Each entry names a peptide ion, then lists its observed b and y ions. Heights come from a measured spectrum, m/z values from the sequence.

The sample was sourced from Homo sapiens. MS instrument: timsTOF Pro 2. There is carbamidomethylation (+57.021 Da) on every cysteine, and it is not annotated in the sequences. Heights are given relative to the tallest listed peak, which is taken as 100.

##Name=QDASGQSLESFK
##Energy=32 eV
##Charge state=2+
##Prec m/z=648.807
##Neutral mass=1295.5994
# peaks
381.213, 34 "y3"
402.162, 30 "b4"
459.183, 45 "b5"
510.256, 62 "y4"
587.242, 26 "b6"
623.340, 53 "y5"
674.274, 29 "b7"
710.372, 100 "y6"
838.430, 28 "y7"
895.452, 96 "y8"
916.401, 12 "b9"
1003.433, 16 "b10"
1053.521, 51 "y10"
1168.548, 48 "y11"

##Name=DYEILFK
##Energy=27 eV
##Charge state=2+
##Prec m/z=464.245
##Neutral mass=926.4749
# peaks
294.181, 49 "y2"
407.265, 36 "y3"
408.140, 22 "b3"
520.349, 35 "y4"
521.224, 30 "b4"
634.308, 20 "b5"
649.392, 100 "y5"
781.377, 19 "b6"
812.455, 31 "y6"

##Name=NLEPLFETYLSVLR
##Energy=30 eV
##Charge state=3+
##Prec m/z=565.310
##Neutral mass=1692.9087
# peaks
357.177, 53 "b3"
387.271, 48 "y3"
454.230, 44 "b4"
474.303, 82 "y4"
567.314, 42 "b5"
587.388, 100 "y5"
669.377, 30 "y11 2+"
714.382, 52 "b6"
750.451, 35 "y6"
843.425, 7 "b7"
851.499, 44 "y7"
944.472, 35 "b8"
980.541, 42 "y8"
1127.609, 6 "y9"

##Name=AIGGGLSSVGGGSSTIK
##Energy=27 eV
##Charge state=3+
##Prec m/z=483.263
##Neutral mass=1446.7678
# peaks
356.193, 6 "b5"
361.245, 21 "y3"
403.224, 29 "y9 2+"
469.277, 16 "b6"
535.309, 18 "y5"
556.309, 17 "b7"
592.330, 2 "y6"
643.341, 15 "b8"
649.352, 35 "y7"
706.373, 100 "y8"
742.409, 13 "b9"
805.441, 25 "y9"
892.473, 20 "y10"
979.505, 20 "y11"
1149.611, 13 "y13"

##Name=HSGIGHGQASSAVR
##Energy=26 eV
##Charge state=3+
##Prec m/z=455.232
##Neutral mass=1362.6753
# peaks
282.120, 18 "b3"
295.146, 79 "b6 2+"
323.656, 53 "b7 2+"
345.224, 23 "y3"
387.686, 33 "b8 2+"
388.206, 8 "y8 2+"
395.204, 21 "b4"
423.204, 22 "b9 2+"
432.257, 21 "y4"
452.225, 57 "b5"
456.736, 92 "y9 2+"
485.247, 31 "y10 2+"
510.236, 49 "b11 2+"
519.289, 40 "y5"
541.789, 37 "y11 2+"
545.755, 12 "b12 2+"
570.299, 44 "y12 2+"
589.284, 8 "b6"
590.326, 100 "y6"
613.815, 95 "y13 2+"
646.306, 39 "b7"
718.384, 61 "y7"
774.364, 23 "b8"
775.406, 59 "y8"
912.465, 35 "y9"
969.486, 17 "y10"

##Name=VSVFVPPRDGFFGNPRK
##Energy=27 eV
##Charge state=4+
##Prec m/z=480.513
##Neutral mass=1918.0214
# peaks
400.267, 39 "y3"
433.245, 13 "b4"
514.310, 43 "y4"
571.331, 6 "y5"
645.839, 37 "y11 2+"
694.365, 100 "y12 2+"
718.399, 30 "y6"
743.899, 45 "y13 2+"
817.434, 55 "y14 2+"
882.520, 68 "b8"
922.489, 6 "y8"
1037.516, 24 "y9"

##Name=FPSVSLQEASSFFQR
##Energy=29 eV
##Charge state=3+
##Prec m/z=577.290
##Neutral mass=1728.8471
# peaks
431.229, 24 "b4"
450.246, 75 "y3"
518.261, 42 "b5"
597.314, 59 "y4"
631.345, 10 "b6"
684.346, 66 "y5"
759.404, 40 "b7"
771.378, 100 "y6"
842.416, 37 "y7"
888.446, 68 "b8"
959.483, 37 "b9"
971.458, 19 "y8"